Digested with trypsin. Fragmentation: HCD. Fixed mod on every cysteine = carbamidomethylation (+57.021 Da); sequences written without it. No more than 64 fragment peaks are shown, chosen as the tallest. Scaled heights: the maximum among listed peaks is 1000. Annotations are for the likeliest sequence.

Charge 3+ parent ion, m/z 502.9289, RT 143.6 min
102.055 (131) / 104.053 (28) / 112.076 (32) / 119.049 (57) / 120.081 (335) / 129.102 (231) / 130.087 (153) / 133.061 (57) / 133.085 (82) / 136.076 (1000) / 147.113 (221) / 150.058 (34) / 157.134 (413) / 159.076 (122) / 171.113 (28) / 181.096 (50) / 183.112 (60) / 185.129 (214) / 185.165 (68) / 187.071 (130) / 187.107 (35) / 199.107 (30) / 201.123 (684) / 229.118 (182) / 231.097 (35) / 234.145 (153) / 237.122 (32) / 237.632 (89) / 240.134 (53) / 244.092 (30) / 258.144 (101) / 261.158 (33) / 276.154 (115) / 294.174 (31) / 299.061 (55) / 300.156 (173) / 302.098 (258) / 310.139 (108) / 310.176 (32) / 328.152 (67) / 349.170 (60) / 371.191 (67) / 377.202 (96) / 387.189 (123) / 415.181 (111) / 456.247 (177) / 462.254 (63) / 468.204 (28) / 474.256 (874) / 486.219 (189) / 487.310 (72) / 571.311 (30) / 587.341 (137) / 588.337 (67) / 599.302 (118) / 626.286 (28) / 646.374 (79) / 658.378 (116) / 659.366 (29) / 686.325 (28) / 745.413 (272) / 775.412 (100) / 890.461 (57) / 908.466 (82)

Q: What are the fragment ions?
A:
  102.06 Imm-E
  129.10 y1-18
  130.09 y1-17
  136.08 Imm-Y
  147.11 y1
  157.13 a2
  159.08 internal SA
  171.11 internal PT-28
  181.10 internal PT-18
  185.13 b2
  187.07 internal DA
  199.11 internal PT
  229.12 y4-17^2
  231.10 internal TE
  237.63 y4^2
  258.14 y2-18
  276.15 y2
  294.17 y5^2
  300.16 b3
  302.10 internal DAD
  310.14 internal PTE-18
  328.15 internal PTE
  371.19 b4
  377.20 y3
  415.18 internal LDAD
  456.25 y4-18
  468.20 b5-18
  474.26 y4
  486.22 b5
  571.31 a6
  587.34 y5
  599.30 b6
  658.38 y6
  745.41 y7
  890.46 y8-18
  908.47 y8

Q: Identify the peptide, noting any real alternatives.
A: ALDADIYSAIPTEK
Conf.: firm

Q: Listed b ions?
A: b2, b3, b4, b5 and b6.

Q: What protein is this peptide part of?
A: RNA ligase 1 (RLIG1, Q8N999), residues 44 to 57.

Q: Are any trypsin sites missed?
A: No.